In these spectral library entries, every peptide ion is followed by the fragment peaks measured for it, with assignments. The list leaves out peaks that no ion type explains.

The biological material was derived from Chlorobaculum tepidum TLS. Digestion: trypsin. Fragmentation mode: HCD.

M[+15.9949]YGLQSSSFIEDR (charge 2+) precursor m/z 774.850
242.150 (701) <internal LQ>
247.107 (2007) <b2-CH4SO>
283.111 (7272) <a2>
290.146 (3051) <y2>
304.129 (2231) <b3-CH4SO>
311.106 (10000) <b2>
368.127 (6941) <b3>
419.188 (1949) <y3>
525.745 (681) <y9-H2O++>
532.271 (1474) <y4>
679.339 (1388) <y5>
766.372 (2569) <y6>
853.403 (3685) <y7>
922.430 (923) <y8-H2O>
940.435 (9312) <y8>
1050.479 (1142) <y9-H2O>
1051.473 (2932) <y9-NH3>
1068.494 (6791) <y9>
1181.580 (2045) <y10>
1238.599 (5383) <y11>
1239.603 (5968) <y11 isotope>
ID confidence: 99%